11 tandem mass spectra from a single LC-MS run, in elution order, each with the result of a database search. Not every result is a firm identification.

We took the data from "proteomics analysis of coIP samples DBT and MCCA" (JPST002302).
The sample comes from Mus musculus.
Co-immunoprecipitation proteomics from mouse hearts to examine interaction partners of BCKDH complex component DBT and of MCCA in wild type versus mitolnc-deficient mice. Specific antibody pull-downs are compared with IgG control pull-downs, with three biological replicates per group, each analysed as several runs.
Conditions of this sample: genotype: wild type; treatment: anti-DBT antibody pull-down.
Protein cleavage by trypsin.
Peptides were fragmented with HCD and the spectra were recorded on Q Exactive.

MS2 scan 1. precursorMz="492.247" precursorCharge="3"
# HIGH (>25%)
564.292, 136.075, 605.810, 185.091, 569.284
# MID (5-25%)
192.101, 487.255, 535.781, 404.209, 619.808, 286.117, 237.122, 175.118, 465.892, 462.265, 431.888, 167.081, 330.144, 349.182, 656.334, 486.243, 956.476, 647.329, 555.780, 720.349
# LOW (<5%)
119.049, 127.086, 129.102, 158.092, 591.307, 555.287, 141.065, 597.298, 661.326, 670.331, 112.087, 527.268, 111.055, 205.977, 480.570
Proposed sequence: no reliable match
Observed mass: 1473.719 Da

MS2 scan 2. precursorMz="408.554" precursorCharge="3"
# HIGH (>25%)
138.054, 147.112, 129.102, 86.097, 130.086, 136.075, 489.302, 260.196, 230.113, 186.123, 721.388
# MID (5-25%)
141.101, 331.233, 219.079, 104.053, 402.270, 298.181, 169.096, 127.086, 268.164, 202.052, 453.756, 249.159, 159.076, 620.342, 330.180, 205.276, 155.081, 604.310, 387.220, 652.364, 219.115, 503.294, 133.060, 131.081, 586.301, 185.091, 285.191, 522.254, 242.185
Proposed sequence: AM(ox)VK(cam)TMSAALK
Est. probability: 0.90
Formula: C51H94N14O16S2
Calculated monoisotopic mass: 1222.6414 Da
Cleavages seen: 9 of 10
Protein match: Lipoamide acyltransferase component of branched-chain alpha-keto acid dehydrogenase complex, mitochondrial (Dbt, P53395)
Organism: Mus musculus
Observed mass: 1222.640 Da
Fragment matches:
- y1, 147.112
- y1-H2O, 129.102
- imm L/I, 86.097
- y1-NH3, 130.086
- y5, 489.302
- y2, 260.196
- int. SAA, 230.113
- y7, 721.388
- y3, 331.233
- b2, 219.079
- imm M, 104.053
- y4, 402.270
- y8++, 453.756
- int. SA, 159.076
- y6, 620.342
- b2-CH4SO, 155.081
- b5, 604.310
- precursor-CH4SO+++, 387.220
- y9++, 503.294
- int. SA-CO, 131.081
- b5-H2O, 586.301
- int. VK(cam), 285.191
- y2-H2O, 242.185

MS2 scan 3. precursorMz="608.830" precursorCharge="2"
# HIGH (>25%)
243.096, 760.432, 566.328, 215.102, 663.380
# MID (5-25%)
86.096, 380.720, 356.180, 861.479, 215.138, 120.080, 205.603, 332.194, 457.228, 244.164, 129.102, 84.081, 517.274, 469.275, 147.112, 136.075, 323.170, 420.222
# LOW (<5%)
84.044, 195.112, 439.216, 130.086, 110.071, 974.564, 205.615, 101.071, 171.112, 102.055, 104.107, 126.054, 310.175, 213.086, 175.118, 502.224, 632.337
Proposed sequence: (+26)-SEITPPPPQPK
Est. probability: 0.80
Observed mass: 1215.645 Da
Fragment matches:
- b2, 243.096
- y7, 760.432
- y5, 566.328
- a2, 215.102
- y6, 663.380
- imm L/I, 86.096
- y7++, 380.720
- b3, 356.180
- y8, 861.479
- int. IT, 215.138
- y6++, 332.194
- b4, 457.228
- y2, 244.164
- y1-H2O, 129.102
- imm K-NH3, 84.081
- int. PPPPQ, 517.274
- y4, 469.275
- y1, 147.112
- int. PPQ, 323.170
- int. PPPQ, 420.222
- imm E-H2O, 84.044
- int. PP, 195.112
- b4-H2O, 439.216
- y1-NH3, 130.086
- y9, 974.564
- imm Q, 101.071
- imm E, 102.055

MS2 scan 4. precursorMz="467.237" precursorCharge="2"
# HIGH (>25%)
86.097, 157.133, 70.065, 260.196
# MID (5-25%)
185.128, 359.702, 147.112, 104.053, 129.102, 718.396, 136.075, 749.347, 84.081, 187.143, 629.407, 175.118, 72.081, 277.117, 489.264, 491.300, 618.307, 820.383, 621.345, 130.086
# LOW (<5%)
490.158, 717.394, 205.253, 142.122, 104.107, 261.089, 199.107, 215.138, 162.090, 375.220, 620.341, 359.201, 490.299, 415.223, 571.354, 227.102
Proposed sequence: LAMENN(deam)IK
Est. probability: 0.95
Formula: C39H68N10O14S
Calculated monoisotopic mass: 932.4637 Da
Cleavages seen: 7 of 7
Protein match: Lipoamide acyltransferase component of branched-chain alpha-keto acid dehydrogenase complex, mitochondrial (Dbt, P53395)
Organism: Mus musculus
Observed mass: 932.459 Da
Fragment matches:
- imm L/I, 86.097
- a2, 157.133
- y2, 260.196
- b2, 185.128
- y1, 147.112
- imm M, 104.053
- y1-H2O, 129.102
- y6, 749.347
- imm K-NH3, 84.081
- y4, 489.264
- y5, 618.307
- y7, 820.383
- y1-NH3, 130.086
- int. MENN(deam), 490.158
- int. ME, 261.089
- y3, 375.220

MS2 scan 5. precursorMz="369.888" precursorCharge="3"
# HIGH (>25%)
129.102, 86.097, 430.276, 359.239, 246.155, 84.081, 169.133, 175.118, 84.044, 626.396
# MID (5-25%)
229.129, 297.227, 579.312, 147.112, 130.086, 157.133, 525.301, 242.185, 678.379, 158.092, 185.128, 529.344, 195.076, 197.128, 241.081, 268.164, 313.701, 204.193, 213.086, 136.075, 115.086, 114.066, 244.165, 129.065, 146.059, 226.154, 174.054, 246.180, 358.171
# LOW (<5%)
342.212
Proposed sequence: EE(-h2o)LKPVALAR
Est. probability: 0.45
Also possible: E(-h2o)ELKPVALAR (confidence 0.45)
Protein match: Lipoamide acyltransferase component of branched-chain alpha-keto acid dehydrogenase complex, mitochondrial (Dbt, P53395)
Organism: Mus musculus
Observed mass: 1106.642 Da
Fragment matches under the best match:
- imm L/I, 86.097
- y4, 430.276
- y3, 359.239
- y2, 246.155
- imm K-NH3, 84.081
- int. PV-CO, 169.133
- y1, 175.118
- imm E-H2O, 84.044
- y6, 626.396
- y2-NH3, 229.129
- b5, 579.312
- int. AL-CO, 157.133
- int. LK, 242.185
- b6, 678.379
- y1-NH3, 158.092
- int. AL, 185.128
- y5, 529.344
- int. PV, 197.128
- b2, 241.081
- int. PVA, 268.164
- y6++, 313.701
- a2, 213.086
- int. KP, 226.154
- y3-NH3, 342.212

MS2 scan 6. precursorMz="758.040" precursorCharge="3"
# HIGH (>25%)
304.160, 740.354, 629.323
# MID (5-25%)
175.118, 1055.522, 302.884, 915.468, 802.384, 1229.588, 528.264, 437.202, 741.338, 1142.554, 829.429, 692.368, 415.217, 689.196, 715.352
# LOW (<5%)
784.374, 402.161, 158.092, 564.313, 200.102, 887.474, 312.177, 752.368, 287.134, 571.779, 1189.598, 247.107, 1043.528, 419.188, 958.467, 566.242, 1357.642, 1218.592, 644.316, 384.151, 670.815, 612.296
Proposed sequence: IRENMASLQSSPQ(deam)HQELFR
Est. probability: 0.99
Formula: C96H154N30O32S
Calculated monoisotopic mass: 2271.1066 Da
Cleavages seen: 12 of 18
Protein match: Very long-chain specific acyl-CoA dehydrogenase, mitochondrial (Acadvl, P50544)
Organism: Mus musculus
Observed mass: 2271.098 Da
Fragment matches:
- y1, 175.118
- y8, 1055.522
- b8, 915.468
- b7, 802.384
- y10, 1229.588
- y8++, 528.264
- y9, 1142.554
- y6, 829.429
- y5, 692.368
- y6++, 415.217
- b6, 715.352
- b7-H2O, 784.374
- y1-NH3, 158.092
- y4, 564.313
- a8, 887.474
- precursor-NH3+++, 752.368
- y9++, 571.779
- b9, 1043.528
- y7, 958.467
- y11, 1357.642
- b5, 644.316
- y11-NH3++, 670.815

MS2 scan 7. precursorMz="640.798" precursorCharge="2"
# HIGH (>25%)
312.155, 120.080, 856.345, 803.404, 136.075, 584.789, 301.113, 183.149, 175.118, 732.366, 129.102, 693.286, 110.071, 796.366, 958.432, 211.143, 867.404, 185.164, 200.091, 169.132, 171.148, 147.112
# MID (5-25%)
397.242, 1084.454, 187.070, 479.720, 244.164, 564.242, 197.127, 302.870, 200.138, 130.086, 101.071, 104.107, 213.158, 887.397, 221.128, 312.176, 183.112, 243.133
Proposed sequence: ADNLATQ(deam)M(ox)LMR
Est. probability: 0.60
Also possible: ADNLATQ(deam)MLM(ox)R (confidence 0.30)
Protein match: Sarcalumenin (Srl, Q7TQ48)
Organism: Mus musculus
Observed mass: 1279.581 Da
Fragment matches under the best match:
- y7-CH4SO, 803.404
- b3, 301.113
- y1, 175.118
- y6-CH4SO, 732.366
- y6, 796.366
- y7, 867.404
- b2, 187.070

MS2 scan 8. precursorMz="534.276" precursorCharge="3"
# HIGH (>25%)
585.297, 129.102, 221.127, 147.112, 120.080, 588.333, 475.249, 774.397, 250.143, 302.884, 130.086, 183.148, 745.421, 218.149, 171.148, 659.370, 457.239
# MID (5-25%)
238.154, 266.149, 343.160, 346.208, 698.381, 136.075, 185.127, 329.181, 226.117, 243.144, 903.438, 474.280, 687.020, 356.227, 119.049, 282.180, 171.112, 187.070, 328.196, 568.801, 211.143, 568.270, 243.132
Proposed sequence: NKLNDLEDALQ(deam)QAK
Est. probability: 0.98
Formula: C67H113N19O26
Calculated monoisotopic mass: 1599.8104 Da
Cleavages seen: 11 of 13
Protein match: Keratin, type II cytoskeletal 1 (KRT1, P04264)
Organism: Homo sapiens
Observed mass: 1599.806 Da
Fragment matches:
- b5, 585.297
- y1-H2O, 129.102
- y1, 147.112
- y5, 588.333
- y4, 475.249
- y7, 774.397
- y1-NH3, 130.086
- y2, 218.149
- y6, 659.370
- y4-H2O, 457.239
- int. LND, 343.160
- y3, 346.208
- b6, 698.381
- int. AL, 185.127
- y3-NH3, 329.181
- b2-NH3, 226.117
- b2, 243.144
- y8, 903.438
- b3, 356.227
- int. DA, 187.070
- y3-H2O, 328.196
- b5-NH3, 568.270
- int. LE, 243.132

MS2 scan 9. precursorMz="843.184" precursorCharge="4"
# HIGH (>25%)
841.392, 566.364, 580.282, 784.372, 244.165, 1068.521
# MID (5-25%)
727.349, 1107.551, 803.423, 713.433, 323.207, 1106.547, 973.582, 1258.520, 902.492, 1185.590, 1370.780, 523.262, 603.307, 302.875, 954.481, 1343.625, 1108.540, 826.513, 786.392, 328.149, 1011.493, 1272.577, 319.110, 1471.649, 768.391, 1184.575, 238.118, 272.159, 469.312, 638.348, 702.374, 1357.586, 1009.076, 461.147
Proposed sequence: no confident match
Observed mass: 3368.707 Da

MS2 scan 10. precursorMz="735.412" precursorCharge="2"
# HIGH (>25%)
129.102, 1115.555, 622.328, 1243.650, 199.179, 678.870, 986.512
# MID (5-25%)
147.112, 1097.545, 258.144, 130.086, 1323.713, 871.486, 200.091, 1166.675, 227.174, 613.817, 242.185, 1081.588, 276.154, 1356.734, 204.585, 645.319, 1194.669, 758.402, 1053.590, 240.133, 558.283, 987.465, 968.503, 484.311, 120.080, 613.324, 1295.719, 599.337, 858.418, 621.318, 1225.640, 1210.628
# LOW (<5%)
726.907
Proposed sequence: unassigned
Observed mass: 1468.809 Da

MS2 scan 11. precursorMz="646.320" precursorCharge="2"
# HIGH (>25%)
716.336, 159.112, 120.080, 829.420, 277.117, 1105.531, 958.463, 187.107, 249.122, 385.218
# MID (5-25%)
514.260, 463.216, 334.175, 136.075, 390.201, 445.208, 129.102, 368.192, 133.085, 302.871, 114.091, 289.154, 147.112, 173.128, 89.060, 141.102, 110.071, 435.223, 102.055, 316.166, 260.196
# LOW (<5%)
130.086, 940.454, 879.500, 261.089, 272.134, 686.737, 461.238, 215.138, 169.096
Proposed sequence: SVFEIAMELN(-nh3)R
Est. probability: 0.70
Observed mass: 1290.625 Da
Fragment matches:
- y6, 716.336
- a2, 159.112
- imm F, 120.080
- y7, 829.420
- int. FE, 277.117
- y9, 1105.531
- y8, 958.463
- b2, 187.107
- int. FE-CO, 249.122
- y3, 385.218
- y4, 514.260
- b4, 463.216
- b3, 334.175
- int. FEI, 390.201
- b4-H2O, 445.208
- y3-NH3, 368.192
- a4, 435.223
- imm E, 102.055
- b3-H2O, 316.166
- y8-H2O, 940.454
- int. ME, 261.089
- y2, 272.134
- int. FEIA, 461.238
- b2-H2O, 169.096